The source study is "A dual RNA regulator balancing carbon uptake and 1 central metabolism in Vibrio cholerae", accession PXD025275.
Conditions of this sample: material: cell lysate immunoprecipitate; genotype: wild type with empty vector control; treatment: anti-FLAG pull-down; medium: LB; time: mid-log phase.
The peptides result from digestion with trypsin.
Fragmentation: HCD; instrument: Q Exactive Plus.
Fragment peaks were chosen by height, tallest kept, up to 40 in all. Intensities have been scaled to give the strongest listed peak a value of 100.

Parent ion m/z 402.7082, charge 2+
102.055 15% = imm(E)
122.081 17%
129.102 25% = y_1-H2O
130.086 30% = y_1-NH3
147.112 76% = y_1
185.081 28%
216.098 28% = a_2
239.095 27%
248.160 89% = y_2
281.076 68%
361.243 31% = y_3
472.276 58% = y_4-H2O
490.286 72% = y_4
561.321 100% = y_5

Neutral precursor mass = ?
Subtract 1.00728 from the m/z and multiply the result by 2: 803.402 Da.

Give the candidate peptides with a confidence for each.
NEAELTK - 99%

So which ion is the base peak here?
The signal at m/z 561.321 corresponds to y_5, namely the last 5 residues (AELTK), charge 1+.

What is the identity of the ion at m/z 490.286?
m/z: 490.286 | Ion: y_4 | Description: the last 4 residues (ELTK), charge 1+

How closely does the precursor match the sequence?
Theoretical m/z = 402.7085, thus error = -0.8 ppm.

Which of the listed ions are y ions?
y1, y2, y3, y4 and y5.